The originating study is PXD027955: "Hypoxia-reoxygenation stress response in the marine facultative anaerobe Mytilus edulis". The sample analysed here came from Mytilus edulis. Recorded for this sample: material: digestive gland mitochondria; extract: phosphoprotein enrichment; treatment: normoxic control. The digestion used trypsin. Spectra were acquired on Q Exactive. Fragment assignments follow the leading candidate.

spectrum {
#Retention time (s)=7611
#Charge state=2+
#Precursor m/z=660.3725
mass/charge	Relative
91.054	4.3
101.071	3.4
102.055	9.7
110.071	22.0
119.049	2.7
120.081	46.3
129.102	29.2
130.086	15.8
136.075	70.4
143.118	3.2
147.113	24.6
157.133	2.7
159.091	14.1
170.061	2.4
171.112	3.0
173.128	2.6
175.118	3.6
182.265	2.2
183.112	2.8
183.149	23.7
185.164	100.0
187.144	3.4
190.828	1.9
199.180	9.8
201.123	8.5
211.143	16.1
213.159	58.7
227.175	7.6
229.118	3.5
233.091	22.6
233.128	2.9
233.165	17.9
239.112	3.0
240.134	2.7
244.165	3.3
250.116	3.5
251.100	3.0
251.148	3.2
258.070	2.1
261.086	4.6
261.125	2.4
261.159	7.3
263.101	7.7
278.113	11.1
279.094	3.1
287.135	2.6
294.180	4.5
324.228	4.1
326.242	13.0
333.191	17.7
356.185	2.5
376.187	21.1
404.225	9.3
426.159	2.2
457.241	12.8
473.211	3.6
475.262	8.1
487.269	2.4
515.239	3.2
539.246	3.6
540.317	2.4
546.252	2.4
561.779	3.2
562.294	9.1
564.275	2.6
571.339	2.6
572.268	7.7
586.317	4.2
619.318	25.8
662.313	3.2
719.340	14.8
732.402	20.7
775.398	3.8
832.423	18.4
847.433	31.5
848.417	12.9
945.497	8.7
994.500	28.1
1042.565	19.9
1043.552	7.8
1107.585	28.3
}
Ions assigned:
immonium F 120.081
y1-H2O+ 129.102
y1-NH3+ 130.086
IG-CO internal 143.118
y1+ 147.113
immonium W 159.091
IG internal 171.112
a2+ 185.164
IL-CO internal 199.180
DI-CO internal 201.123
b2+ 213.159
IL internal 227.175
DI internal 229.118
LF-CO internal 233.165
LF internal 261.159
FD internal 263.101
GSAA internal 287.135
b3+ 326.242
y2+ 333.191
LFD internal 376.187
y3+ 404.225
y4+ 475.262
y5+ 562.294
y6+ 619.318
y7+ 732.402
y8+ 847.433
y9+ 994.500
y10+ 1107.585
Call: VILFDIGSAAWK
Conf.: 99%
Not ruled out: none in contention
PTMs: none | Elemental formula: C64H98N14O16 | Bonds covered: 10 of 11 | From protein: Glycogen [starch] synthase (MEDL_19582, A0A8S3RBC4) | Precursor neutral mass: 1318.730 Da | Order not fixed by the main ion series: V1-I2